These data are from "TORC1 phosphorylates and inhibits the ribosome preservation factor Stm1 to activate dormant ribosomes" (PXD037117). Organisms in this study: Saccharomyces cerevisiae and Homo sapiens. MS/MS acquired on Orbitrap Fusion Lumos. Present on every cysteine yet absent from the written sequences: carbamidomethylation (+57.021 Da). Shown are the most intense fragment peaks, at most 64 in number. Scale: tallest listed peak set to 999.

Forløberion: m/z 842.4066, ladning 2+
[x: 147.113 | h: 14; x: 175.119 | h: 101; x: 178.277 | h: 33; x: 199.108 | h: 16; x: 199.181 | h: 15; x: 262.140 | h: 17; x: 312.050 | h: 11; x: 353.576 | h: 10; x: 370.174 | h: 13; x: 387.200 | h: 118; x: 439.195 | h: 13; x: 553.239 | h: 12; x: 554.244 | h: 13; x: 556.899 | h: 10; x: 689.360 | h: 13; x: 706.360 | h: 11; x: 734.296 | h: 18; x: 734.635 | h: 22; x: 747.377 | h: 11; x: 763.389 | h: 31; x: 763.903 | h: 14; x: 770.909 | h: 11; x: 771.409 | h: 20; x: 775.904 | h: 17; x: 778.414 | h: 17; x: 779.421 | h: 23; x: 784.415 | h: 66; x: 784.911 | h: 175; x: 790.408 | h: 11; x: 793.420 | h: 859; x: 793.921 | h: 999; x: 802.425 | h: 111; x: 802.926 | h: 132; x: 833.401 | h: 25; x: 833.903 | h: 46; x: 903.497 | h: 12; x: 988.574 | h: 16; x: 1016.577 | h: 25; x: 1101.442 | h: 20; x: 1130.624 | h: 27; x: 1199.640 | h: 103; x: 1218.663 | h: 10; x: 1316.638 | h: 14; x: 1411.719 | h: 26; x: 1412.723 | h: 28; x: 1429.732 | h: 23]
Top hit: RLSSSSATLLNS(ph)PDR (firm)
PTMs: phosphorylation on S12
Elemental formula: C65H115N22O28P
Monoisotopic mass: 1682.7989 Da
Error: -0.1 ppm
Explained intensity: 75%
Bonds covered: 7 of 14
Order taken from the database: R1-A7, P13-D14
Interpreted peaks:
[x: 147.113 | h: 14 | id: unassigned; x: 175.119 | h: 101 | id: y1; x: 178.277 | h: 33 | id: unassigned; x: 199.108 | h: 16 | id: unassigned; x: 199.181 | h: 15 | id: unassigned; x: 262.140 | h: 17 | id: unassigned; x: 312.050 | h: 11 | id: unassigned; x: 353.576 | h: 10 | id: unassigned; x: 370.174 | h: 13 | id: y3-NH3; x: 387.200 | h: 118 | id: y3; x: 439.195 | h: 13 | id: y7-NH3++; x: 553.239 | h: 12 | id: unassigned; x: 554.244 | h: 13 | id: unassigned; x: 556.899 | h: 10 | id: unassigned; x: 689.360 | h: 13 | id: b7; x: 706.360 | h: 11 | id: b14-H3PO4++; x: 734.296 | h: 18 | id: unassigned; x: 734.635 | h: 22 | id: unassigned; x: 747.377 | h: 11 | id: unassigned; x: 763.389 | h: 31 | id: unassigned; x: 763.903 | h: 14 | id: unassigned; x: 770.909 | h: 11 | id: unassigned; x: 771.409 | h: 20 | id: unassigned; x: 775.904 | h: 17 | id: unassigned; x: 778.414 | h: 17 | id: unassigned; x: 779.421 | h: 23 | id: unassigned; x: 784.415 | h: 66 | id: unassigned; x: 784.911 | h: 175 | id: unassigned; x: 790.408 | h: 11 | id: b8; x: 793.420 | h: 859 | id: precursor-H3PO4++; x: 793.921 | h: 999 | id: precursor-H3PO4++ isotope; x: 802.425 | h: 111 | id: unassigned; x: 802.926 | h: 132 | id: unassigned; x: 833.401 | h: 25 | id: precursor-H2O++; x: 833.903 | h: 46 | id: precursor-NH3++; x: 903.497 | h: 12 | id: b9; x: 988.574 | h: 16 | id: a10; x: 1016.577 | h: 25 | id: b10; x: 1101.442 | h: 20 | id: unassigned; x: 1130.624 | h: 27 | id: b11; x: 1199.640 | h: 103 | id: b12-H3PO4; x: 1218.663 | h: 10 | id: unassigned; x: 1316.638 | h: 14 | id: y13-H3PO4; x: 1411.719 | h: 26 | id: b14-H3PO4; x: 1412.723 | h: 28 | id: b14-H3PO4 isotope; x: 1429.732 | h: 23 | id: y14-H3PO4]